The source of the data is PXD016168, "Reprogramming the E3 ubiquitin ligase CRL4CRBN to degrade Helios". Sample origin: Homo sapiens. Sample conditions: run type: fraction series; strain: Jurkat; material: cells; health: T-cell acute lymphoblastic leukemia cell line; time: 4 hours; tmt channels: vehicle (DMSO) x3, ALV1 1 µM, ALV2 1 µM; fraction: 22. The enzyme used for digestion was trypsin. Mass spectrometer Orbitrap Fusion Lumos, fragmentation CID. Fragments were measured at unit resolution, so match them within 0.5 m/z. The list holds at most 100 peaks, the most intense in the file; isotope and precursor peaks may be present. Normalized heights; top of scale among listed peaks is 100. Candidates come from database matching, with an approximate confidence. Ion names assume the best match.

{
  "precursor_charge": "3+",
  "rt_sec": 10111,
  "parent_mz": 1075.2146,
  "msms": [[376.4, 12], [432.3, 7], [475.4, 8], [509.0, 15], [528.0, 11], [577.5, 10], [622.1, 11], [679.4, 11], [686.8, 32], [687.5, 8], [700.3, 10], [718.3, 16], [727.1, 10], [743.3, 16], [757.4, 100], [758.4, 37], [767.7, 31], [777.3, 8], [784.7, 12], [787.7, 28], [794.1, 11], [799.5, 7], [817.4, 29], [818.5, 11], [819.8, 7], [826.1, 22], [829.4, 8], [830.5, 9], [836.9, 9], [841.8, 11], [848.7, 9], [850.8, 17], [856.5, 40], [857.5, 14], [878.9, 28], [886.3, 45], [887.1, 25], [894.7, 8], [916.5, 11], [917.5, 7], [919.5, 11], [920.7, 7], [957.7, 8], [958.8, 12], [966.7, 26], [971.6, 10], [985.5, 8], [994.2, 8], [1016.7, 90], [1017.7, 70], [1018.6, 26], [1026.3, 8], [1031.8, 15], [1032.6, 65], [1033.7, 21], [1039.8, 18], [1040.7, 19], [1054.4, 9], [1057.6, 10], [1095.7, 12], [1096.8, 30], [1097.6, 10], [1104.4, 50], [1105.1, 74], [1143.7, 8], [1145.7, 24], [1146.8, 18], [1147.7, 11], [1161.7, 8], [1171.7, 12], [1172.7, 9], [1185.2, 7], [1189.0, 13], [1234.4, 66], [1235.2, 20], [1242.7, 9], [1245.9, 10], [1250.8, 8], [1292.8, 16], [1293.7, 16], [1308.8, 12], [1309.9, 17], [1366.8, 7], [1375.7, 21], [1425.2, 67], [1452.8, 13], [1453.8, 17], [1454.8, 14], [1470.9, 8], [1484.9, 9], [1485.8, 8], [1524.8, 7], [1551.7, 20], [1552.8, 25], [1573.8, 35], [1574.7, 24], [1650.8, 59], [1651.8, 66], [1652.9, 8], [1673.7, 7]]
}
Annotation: 376.4 is y1 | 475.4 is y2 | 848.7 is y5 | 919.5 is y6 | 1016.7 is y7 | 509.0 is y7++ | 1145.7 is y8 | 1292.8 is y9 | 1452.8 is y10 | 727.1 is y10++ | 819.8 is y12++ | 686.8 is b10++ | 794.1 is b12++ | 850.8 is b13++ | 886.3 is b14++ | 966.7 is b15++ | 1104.4 is b17++ | 1189.0 is b19++ | 1245.9 is b20++ | 1309.9 is b21++ | 830.5 is y5-H2O | 957.7 is b15-H2O++ | 1095.7 is b17-H2O++ | 920.7 is y6 iso1 | 1017.7 is y7 iso1 | 1146.8 is y8 iso1
Likeliest peptide: [+229.1629]-AYHEQ[+0.9840]LTVAEITNAC[+57.0215]FEPANQMVK[+229.1629]
ID confidence: 25%
Close rivals: [+229.1629]-AYHEQLTVAEITN[+0.9840]AC[+57.0215]FEPANQMVK[+229.1629] (confidence 25%)
Observed mass: 3222.622 Da